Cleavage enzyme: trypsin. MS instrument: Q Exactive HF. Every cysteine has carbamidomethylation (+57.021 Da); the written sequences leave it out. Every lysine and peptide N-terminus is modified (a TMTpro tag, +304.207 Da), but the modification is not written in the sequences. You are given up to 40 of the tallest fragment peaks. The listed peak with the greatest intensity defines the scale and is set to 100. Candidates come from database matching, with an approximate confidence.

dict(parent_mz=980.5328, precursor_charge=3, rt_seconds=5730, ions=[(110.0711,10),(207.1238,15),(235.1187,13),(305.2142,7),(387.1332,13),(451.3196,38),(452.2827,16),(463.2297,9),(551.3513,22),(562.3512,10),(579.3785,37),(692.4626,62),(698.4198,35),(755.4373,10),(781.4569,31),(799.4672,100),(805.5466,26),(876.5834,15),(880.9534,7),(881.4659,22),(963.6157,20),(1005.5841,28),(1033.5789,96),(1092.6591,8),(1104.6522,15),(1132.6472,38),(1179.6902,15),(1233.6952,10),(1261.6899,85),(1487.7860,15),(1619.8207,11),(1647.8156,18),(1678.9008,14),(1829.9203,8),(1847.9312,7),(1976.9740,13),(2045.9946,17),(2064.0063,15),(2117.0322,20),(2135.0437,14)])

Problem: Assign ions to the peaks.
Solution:
110.0711: imm H
207.1238: internal PH-CO
235.1187: internal PH
305.2142: tag ion
387.1332: internal PEC
451.3196: y1
452.2827: b1
463.2297: internal PHVE
551.3513: b2
562.3512: y2-NH3
579.3785: y2
692.4626: y3
698.4198: b3
781.4569: b4-H2O
799.4672: b4
805.5466: y4
876.5834: y5
880.9534: b12++
963.6157: y6
1005.5841: a6
1033.5789: b6
1092.6591: y7
1104.6522: a7
1132.6472: b7
1179.6902: y8
1233.6952: a8
1261.6899: b8
1487.7860: b10
1619.8207: a11
1647.8156: b11
1678.9008: y12
1829.9203: b13-H2O
1847.9312: b13
1976.9740: b14
2045.9946: b15-H2O
2064.0063: b15
2117.0322: b16-H2O
2135.0437: b16

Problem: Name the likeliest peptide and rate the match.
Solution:
1) FVFTPHVEPECLSESAILQK - firm

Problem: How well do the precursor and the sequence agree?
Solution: The theoretical m/z is 980.5326, which gives an error of +0.2 ppm.